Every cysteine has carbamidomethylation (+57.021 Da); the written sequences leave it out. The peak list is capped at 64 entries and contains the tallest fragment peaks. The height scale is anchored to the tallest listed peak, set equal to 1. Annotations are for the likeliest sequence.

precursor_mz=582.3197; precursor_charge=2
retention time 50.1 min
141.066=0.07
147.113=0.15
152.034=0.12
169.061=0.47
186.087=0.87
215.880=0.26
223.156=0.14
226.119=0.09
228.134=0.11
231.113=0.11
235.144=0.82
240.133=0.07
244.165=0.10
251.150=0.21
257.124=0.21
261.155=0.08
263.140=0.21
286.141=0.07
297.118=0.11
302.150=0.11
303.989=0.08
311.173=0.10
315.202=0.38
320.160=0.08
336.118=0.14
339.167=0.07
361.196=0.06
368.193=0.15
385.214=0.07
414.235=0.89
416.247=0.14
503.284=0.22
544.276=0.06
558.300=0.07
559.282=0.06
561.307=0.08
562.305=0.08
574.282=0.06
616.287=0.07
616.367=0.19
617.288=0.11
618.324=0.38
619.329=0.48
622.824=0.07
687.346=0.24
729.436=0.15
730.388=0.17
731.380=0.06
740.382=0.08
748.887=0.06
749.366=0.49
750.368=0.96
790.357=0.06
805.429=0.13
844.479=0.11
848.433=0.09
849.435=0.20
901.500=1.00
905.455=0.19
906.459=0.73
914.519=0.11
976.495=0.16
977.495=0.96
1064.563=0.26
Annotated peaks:
ion	m/z
y1	147.113
y3	315.202
y4	416.247
y5	503.284
y6	616.367
y8	844.479
y9	901.500
y10	1064.563
b2	263.140
b3	320.160
b8	849.435
y8-NH3^2	414.235
b3-H2O	302.150
a2	235.144
int(GDI)	286.141
int(YGD)	336.118
Interpretation: VYGDIISTPAK
P(correct): 99%
Runners-up: none
Modifications: none; Calculated monoisotopic mass: 1162.6234 Da; Mass error: +1.3 ppm; Backbone bonds with an ion: 8 of 10; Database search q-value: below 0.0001; Protein match: Succinate-semialdehyde dehydrogenase (ALDH5A1, A0AAA9TXM1); Position in protein: 165-175; Taxon: Bos taurus
Likely interfering peptide: GQAGVM[+15.9949]GFPGPK (2+), giving b2 186.087, y2 244.165, b3 257.124, y7 749.366, y8 848.433, y9 905.455, y10 976.495

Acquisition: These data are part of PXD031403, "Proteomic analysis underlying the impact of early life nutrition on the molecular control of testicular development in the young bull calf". Sample origin: Bos taurus. Conditions of this sample: material: testes parenchyma. Enzymatic digestion was performed using trypsin. The spectra come from Q Exactive, and fragmentation was by HCD.